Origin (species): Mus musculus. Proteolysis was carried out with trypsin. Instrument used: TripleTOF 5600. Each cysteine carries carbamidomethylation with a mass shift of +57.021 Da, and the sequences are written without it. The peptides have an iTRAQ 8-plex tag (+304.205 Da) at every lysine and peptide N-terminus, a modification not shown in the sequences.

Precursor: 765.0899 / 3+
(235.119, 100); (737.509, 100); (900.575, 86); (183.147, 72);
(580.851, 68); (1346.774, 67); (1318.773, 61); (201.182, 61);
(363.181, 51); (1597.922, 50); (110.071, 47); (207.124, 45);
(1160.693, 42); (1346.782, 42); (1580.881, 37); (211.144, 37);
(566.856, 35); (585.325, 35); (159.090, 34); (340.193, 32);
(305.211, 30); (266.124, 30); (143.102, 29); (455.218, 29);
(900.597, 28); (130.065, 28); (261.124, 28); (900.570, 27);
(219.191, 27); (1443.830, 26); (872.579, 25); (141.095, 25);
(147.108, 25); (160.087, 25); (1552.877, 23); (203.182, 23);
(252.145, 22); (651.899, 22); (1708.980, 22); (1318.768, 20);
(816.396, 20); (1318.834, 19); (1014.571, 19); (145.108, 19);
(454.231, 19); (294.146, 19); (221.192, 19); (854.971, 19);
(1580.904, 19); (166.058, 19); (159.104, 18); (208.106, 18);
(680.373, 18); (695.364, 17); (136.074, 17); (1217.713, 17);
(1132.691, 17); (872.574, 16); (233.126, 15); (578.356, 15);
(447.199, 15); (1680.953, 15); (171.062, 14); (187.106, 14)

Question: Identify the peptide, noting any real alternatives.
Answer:
1. KYPYWPHQPIENL 99%

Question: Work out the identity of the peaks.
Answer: 110.071 is imm. H; 136.074 is imm. Y; 159.090 is imm. W; 305.211 is intact tag; 447.199 is int(PYW); 454.231 is int(PIEN); 580.851 is b4(2+); 585.325 is y5; 695.364 is y6-H2O; 737.509 is b1; 854.971 is b8(2+); 872.579 is a2; 900.575 is b2; 1132.691 is a4; 1160.693 is b4; 1318.773 is a5; 1346.774 is b5; 1443.830 is b6; 1580.881 is b7

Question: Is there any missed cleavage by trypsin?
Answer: Uncut after K1; total 1.

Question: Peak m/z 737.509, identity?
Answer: The ion at m/z 737.509 is b1, corresponding to the first residue (K), charge 1+.

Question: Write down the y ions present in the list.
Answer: y5.